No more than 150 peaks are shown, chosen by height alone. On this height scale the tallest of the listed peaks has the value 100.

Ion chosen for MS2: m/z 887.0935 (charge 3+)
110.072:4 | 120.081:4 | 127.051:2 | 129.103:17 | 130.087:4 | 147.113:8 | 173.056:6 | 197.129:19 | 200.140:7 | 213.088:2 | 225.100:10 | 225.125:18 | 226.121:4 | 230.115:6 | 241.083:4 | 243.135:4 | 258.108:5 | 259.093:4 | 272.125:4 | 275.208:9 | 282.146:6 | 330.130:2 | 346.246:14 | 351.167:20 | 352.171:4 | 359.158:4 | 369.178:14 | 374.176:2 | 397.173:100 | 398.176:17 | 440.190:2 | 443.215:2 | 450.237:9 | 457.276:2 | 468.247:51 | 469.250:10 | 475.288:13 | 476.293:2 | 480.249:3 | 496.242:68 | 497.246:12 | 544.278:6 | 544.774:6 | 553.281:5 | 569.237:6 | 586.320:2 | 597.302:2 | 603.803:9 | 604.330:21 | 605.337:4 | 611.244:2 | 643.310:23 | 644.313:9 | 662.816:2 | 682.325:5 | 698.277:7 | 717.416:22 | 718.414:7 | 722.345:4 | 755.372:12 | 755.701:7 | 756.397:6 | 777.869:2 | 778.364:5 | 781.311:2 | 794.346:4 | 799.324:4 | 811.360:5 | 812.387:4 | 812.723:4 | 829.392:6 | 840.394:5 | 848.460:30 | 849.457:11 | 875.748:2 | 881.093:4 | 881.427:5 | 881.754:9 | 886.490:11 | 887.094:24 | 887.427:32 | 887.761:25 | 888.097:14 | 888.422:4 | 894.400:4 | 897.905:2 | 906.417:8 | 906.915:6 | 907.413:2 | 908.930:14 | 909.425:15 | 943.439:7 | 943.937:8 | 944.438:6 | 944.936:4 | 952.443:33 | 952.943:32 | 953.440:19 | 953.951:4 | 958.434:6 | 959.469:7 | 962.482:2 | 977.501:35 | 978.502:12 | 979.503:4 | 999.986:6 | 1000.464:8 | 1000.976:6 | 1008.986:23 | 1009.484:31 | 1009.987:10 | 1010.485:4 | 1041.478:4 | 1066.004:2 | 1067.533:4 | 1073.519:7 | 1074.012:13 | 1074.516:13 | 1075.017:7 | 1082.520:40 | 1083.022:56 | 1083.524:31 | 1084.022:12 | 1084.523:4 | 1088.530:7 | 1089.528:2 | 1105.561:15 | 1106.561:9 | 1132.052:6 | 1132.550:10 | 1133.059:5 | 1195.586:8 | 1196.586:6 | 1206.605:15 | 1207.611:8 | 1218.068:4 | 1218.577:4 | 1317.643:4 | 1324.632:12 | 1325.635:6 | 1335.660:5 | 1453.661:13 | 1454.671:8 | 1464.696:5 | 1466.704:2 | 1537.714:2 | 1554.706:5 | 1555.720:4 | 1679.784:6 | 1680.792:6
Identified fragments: 397.173 [b4], 496.242 [b5], 1083.022 [y18^2 iso1], 468.247 [a5], 1082.520 [y18^2], 977.501 [y8], 952.443 [y16^2], 952.943 [y16^2 iso1], 887.427 [precursor^3 iso1], 1083.524 [y18^2 iso2], 1009.484 [y17^2 iso1], 848.460 [y7], 887.761 [precursor^3 iso2], 887.094 [precursor^3], 1008.986 [y17^2], 643.310 [b6], 717.416 [y6], 604.330 [y5], 197.129 [a2], 953.440 [y16^2 iso2], 225.125 [b2], 129.103 [y1-H2O], 398.176 [b4 iso1], 1206.605 [y10], 1105.561 [y9], 909.425 [y15^2 iso1], 369.178 [a4], 888.097 [precursor^3 iso3], 346.246 [y3], 908.930 [y15^2], 475.288 [y4], 1074.012 [y18-NH3^2], 1074.516 [y18-NH3^2 iso1], 1453.661 [b13], 978.502 [y8 iso1], 1084.022 [y18^2 iso3], 497.246 [b5 iso1], 1324.632 [b12], 849.457 [y7 iso1], 1009.987 [y17^2 iso2], 1132.550 [y19^2 iso1], 225.100 [SH internal], 469.250 [a5 iso1], 275.208 [y2], 1106.561 [y9 iso1], 644.313 [b6 iso1], 603.803 [y10^2], 881.754 [precursor-H2O^3 iso2], 1454.671 [b13 iso1], 147.113 [y1], 1195.586 [b11], 943.937 [y16-H2O^2 iso1], 906.417 [b16^2], 1207.611 [y10 iso1], 1000.464 [y17-NH3^2], 200.140 [AK internal], 718.414 [y6 iso1], 1073.519 [y18-H2O^2], 943.439 [y16-H2O^2], 1088.530 [y9-NH3], 1075.017 [y18-NH3^2 iso2], 544.278 [y9-H2O^2], 944.438 [y16-H2O^2 iso2], 1679.784 [y14], 1132.052 [y19^2], 999.986 [y17-H2O^2], 173.056 [GD internal], 756.397 [b7], 282.146 [b3], 230.115 [TQ internal], 1325.635 [b12 iso1], 1196.586 [b11 iso1], 906.915 [b16^2 iso1], 1680.792 [y14 iso1], 840.394 [y14^2], 1133.059 [y19^2 iso2], 553.281 [y9^2], 1554.706 [b14], 1464.696 [y12], 258.108 [QE internal], 1335.660 [y11], 881.427 [precursor-H2O^3 iso1], 359.158 [ETQ internal], 259.093 [EE internal], 243.135 [LE internal], 812.387 [y21^3], 241.083 [EE-H2O internal], 812.723 [y21^3 iso1], 1218.068 [y21^2], 944.936 [y16-H2O^2 iso3], 130.087 [y1-NH3], 120.081 [immonium F], 881.093 [precursor-H2O^3], 605.337 [y5 iso1], 1067.533 [b10], 1317.643 [y11-H2O], 1555.720 [b14 iso1], 272.125 [GDV internal], 979.503 [y8 iso2], 1010.485 [y17^2 iso3], 110.072 [immonium H], 1218.577 [y21^2 iso1], 480.249 [y8-H2O^2], 476.293 [y4 iso1], 777.869 [b14^2], 907.413 [b16^2 iso2], 586.320 [y5-H2O], 897.905 [b16-NH3^2], 662.816 [b12^2], 374.176 [EML internal], 443.215 [LEEA internal], 962.482 [b9-H2O], 330.130 [EEA internal], 440.190 [SHSQ internal], 457.276 [y4-H2O], 1089.528 [y9-NH3 iso1]
Candidate: [Gln->pyro-Glu]-QIGDVFISHSQEETQEMLEEAKK 0.99
Theoretical neutral mass: 2658.2483 Da
Error: +3.9 ppm
Bond coverage: 21 of 22
Protein match: Prefoldin subunit 4 (PFDN4, Q9NQP4)
Protein's organism: Homo sapiens
Measured neutral mass: 2658.259 Da

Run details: Organism(s): Homo sapiens. Tandem mass spectra were obtained by HCD.